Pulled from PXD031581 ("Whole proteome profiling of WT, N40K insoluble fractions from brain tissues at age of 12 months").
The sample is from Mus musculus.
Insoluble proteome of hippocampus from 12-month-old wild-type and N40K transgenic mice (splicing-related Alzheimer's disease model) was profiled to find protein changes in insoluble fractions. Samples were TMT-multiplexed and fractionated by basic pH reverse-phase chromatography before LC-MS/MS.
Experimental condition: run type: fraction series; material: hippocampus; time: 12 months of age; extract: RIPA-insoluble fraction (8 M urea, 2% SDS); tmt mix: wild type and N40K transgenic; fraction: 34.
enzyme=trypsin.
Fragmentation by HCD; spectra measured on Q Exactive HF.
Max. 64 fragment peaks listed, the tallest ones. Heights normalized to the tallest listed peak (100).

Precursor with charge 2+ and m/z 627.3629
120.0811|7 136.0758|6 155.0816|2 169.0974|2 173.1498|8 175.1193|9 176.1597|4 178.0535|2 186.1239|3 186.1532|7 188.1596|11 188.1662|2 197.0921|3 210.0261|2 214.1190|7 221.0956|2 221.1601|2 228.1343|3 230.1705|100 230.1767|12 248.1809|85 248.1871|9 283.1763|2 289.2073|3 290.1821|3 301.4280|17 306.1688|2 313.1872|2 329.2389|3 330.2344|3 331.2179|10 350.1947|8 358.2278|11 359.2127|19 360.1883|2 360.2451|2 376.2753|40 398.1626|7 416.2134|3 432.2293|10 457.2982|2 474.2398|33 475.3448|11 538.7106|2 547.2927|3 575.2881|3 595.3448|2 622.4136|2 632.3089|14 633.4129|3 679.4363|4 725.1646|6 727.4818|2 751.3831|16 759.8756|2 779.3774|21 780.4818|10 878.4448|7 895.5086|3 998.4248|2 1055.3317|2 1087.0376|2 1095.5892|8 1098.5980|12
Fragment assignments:
mz,ion
376.2753,y1 +K(tmt)
475.3448,y2 +V
622.4136,y3 +F
679.4363,y4 +G
780.4818,y5 +T
895.5086,y6 +D
359.2127,b1 +(tmt)-E
474.2398,b2 +D
575.2881,b3 +T
632.3089,b4 +G
779.3774,b5 +F
878.4448,b6 +V
331.2179,a1
547.2927,a3
751.3831,a5
120.0811,Imm-F
230.1705,intact tag
Best match: (tmt)-EDTGFVK(tmt), confident
Molecular formula: C51[13C]8H94N10[15N]2O17; Calculated mass: 1252.7069 Da; Error: +3.5 ppm; Explained intensity: 50%; Cleavages seen: 6 of 6; Protein match: EF-hand calcium-binding domain-containing protein 6 (Efcab6, Q6P1E8); Neutral mass: 1252.711 Da; Order taken from the database: none